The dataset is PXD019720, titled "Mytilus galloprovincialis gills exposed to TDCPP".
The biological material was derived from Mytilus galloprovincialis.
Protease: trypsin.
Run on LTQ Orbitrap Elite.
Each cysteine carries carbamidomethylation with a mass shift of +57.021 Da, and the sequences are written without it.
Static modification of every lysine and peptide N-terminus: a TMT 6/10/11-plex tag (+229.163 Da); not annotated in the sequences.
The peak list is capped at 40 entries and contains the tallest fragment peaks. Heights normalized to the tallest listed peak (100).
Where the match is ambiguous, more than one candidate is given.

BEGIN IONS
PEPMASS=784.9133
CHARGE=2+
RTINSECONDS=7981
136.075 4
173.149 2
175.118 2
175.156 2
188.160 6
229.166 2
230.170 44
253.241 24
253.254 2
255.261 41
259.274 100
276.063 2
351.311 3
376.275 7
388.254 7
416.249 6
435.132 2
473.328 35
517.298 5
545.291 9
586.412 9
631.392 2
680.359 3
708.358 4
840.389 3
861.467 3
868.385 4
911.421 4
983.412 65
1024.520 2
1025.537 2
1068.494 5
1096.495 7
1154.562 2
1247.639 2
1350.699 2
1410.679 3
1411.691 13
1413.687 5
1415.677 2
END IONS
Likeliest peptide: WEYCDIPK 0.99
Modifications: only the fixed ones
Theoretical neutral mass: 1567.8110 Da
Mass error: +0.6 ppm
Matched intensity: 49%
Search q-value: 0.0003
Measured neutral mass: 1567.812 Da
Residues the ladder does not order: none
Assignments: 376.275: y1; 473.328: y2; 586.412: y3; 861.467: y5; 416.249: b1; 545.291: b2; 708.358: b3; 868.385: b4; 983.412: b5; 1096.495: b6; 388.254: a1; 517.298: a2; 680.359: a3; 840.389: a4; 1068.494: a6; 136.075: Y immonium; 230.170: tag ion